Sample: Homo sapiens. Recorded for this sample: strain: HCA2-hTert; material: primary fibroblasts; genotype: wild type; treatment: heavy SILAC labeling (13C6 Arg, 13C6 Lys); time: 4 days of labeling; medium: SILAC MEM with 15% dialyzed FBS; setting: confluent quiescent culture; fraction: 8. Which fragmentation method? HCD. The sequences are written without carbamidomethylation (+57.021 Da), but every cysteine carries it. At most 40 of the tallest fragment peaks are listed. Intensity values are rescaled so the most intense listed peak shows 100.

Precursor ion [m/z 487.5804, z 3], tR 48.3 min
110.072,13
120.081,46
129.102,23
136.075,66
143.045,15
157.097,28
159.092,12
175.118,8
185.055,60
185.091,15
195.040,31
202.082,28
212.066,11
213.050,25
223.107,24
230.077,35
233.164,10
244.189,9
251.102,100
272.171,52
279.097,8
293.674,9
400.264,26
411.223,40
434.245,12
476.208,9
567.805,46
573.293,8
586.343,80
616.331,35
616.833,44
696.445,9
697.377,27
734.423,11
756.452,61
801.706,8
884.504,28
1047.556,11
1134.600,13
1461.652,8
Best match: DNPSYQGIWKPR
Conf.: 99%
Mass error: -1.0 ppm | Bonds covered: 9 of 11 | Species: Homo sapiens | Neutral mass: 1459.719 Da
Fragment assignments: y1 (175.118); y2 (272.171); y3 (400.264); y4 (586.343); y4^2+ (293.674); y6 (756.452); y7 (884.504); y8 (1047.556); y9 (1134.600); y9^2+ (567.805); y10^2+ (616.331); y10^3+ (411.223); b2 (230.077); y7-NH3^2+ (434.245); b2-H2O (212.066); b2-NH3 (213.050); a2 (202.082); internal PS-CO (157.097); internal PS (185.091); internal SY-CO (223.107); internal SY (251.102); imm(Y) (136.075); imm(W) (159.092); y10^2+ M+1 (616.833)